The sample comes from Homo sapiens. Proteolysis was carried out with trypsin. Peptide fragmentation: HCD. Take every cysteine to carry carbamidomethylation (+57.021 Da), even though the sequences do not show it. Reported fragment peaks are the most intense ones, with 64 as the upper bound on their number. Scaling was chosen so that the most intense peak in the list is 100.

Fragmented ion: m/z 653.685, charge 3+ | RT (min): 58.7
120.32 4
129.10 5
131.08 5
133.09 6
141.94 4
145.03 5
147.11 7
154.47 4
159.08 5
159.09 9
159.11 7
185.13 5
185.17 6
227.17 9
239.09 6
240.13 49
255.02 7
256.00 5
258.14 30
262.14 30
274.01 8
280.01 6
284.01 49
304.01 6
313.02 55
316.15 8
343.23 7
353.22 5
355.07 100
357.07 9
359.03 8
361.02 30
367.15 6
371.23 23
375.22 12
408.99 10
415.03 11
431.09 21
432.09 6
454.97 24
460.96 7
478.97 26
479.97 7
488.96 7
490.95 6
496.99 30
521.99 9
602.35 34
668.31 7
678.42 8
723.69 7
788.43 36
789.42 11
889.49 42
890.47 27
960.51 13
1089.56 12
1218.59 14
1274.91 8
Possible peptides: {"ASVLLASVEEATWNLLDK": "99%"}
Modified residues: none | Formula: C88H143N21O29 | Calculated mass: 1958.0361 Da | Cleavages seen: 12 of 17 | From protein: Catenin alpha-3 (CTNNA3, Q9UI47) | Position in protein: 55-72 | Neutral mass: 1958.033 Da | Stretches of unproven order: A1-S2, L5-V8, N14-L15
Assignments:
120.32 4 ?
129.10 5 y(1)-H2O
131.08 5 a(2)
133.09 6 ?
141.94 4 ?
145.03 5 ?
147.11 7 y(1)
154.47 4 ?
159.08 5 b(2)
159.09 9 Imm-W
159.11 7 ?
185.13 5 ?
185.17 6 ?
227.17 9 ?
239.09 6 ?
240.13 49 b(3)-H2O
255.02 7 ?
256.00 5 ?
258.14 30 b(3)
262.14 30 y(2)
274.01 8 ?
280.01 6 ?
284.01 49 ?
304.01 6 ?
313.02 55 ?
316.15 8 internal SVE
343.23 7 ?
353.22 5 b(4)-H2O
355.07 100 ?
357.07 9 ?
359.03 8 ?
361.02 30 ?
367.15 6 ?
371.23 23 b(4)
375.22 12 y(3)
408.99 10 ?
415.03 11 ?
431.09 21 ?
432.09 6 ?
454.97 24 ?
460.96 7 ?
478.97 26 ?
479.97 7 ?
488.96 7 ?
490.95 6 ?
496.99 30 ?
521.99 9 ?
602.35 34 y(5)
668.31 7 ?
678.42 8 ?
723.69 7 ?
788.43 36 y(6)
789.42 11 ?
889.49 42 y(7)
890.47 27 ?
960.51 13 y(8)
1089.56 12 y(9)
1218.59 14 y(10)
1274.91 8 ?